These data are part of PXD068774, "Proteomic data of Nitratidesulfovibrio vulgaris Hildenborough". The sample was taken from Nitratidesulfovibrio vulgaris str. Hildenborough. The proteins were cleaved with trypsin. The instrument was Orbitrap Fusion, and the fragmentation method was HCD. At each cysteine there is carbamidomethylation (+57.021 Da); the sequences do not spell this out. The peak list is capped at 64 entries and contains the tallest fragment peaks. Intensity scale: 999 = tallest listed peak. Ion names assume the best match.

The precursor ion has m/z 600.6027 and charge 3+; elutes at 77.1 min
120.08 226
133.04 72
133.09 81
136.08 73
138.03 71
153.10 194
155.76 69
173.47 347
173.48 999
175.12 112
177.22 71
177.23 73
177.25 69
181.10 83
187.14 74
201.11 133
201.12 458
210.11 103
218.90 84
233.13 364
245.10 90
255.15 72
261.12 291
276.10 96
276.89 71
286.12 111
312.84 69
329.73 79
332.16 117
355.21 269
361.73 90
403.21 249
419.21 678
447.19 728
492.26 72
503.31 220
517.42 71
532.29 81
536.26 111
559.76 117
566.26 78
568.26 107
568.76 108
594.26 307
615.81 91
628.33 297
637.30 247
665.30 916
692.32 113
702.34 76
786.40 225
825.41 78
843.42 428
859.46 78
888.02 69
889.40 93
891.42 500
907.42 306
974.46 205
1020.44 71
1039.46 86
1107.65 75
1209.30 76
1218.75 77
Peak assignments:
665.30  b6
447.19  b4
419.21  y3
843.42  y8-CH4SO
233.13  a2
594.26  b5
907.42  y8
628.33  y5-CH4SO
261.12  b2
355.21  y3-CH4SO
637.30  a6
120.08  F immonium
786.40  y7-CH4SO
974.46  y9-CH4SO
332.16  b3
692.32  y5
175.12  y1
536.26  y10-CH4SO++
286.12  int PMG
568.76  y10++ iso1
568.26  y10++
210.11  y3++
889.40  y8-H2O
532.29  y4
566.26  a5
136.08  Y immonium
133.04  C(cam) immonium
1020.44  y9-H2O
Peptide: PYADFAPMGGTCIPM(+15.99)R (99%)
Modified residues: oxidation on M15
Molecular formula: C78H118N20O23S3
Error: +1.2 ppm
Bond coverage: 10 of 15
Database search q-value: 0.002
Protein: Adenylylsulphate reductase, beta subunit (aprB, Q72DT3)
Residues: 66-81
Organism: Nitratidesulfovibrio vulgaris
Order not shown by the fragments: P1-Y2, P7-M8, G9-T11, P14-M15